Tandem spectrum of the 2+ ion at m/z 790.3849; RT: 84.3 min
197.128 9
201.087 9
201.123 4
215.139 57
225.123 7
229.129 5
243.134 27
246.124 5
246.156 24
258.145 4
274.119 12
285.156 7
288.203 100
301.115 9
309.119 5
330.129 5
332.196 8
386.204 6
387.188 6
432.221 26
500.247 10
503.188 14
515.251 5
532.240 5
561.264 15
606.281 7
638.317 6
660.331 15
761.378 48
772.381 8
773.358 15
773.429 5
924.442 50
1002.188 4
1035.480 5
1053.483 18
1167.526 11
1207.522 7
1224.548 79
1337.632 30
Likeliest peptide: EIIGNEYTVEGEAR 99%
Molecular formula: C67H106N18O26; Calculated monoisotopic mass: 1578.7526 Da; Cleavages seen: 10 of 13; Species: Chlorobaculum tepidum; Precursor neutral mass: 1578.755 Da; Order not shown by the fragments: E1-I2, G11-E12, A13-R14
What each peak is: internal EA 201.09, internal TV 201.12, a2 215.14, b2-H2O 225.12, y2-NH3 229.13, b2 243.13, y2 246.16, internal IGN 285.16, internal GNE 301.12, internal TVEG 387.19, y4 432.22, y5 561.26, b6-H2O 638.32, y6 660.33, y7 761.38, y8 924.44, y9-H2O 1035.48, y9 1053.48, y10 1167.53, y11-NH3 1207.52, y11 1224.55, y12 1337.63

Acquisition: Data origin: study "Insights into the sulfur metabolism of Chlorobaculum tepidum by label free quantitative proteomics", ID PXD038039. Sample from Chlorobaculum tepidum TLS. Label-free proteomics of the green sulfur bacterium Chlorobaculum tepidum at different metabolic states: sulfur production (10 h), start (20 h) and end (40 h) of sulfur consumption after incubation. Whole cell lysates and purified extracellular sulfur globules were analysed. Digested with trypsin. The peptide ions were fragmented by HCD.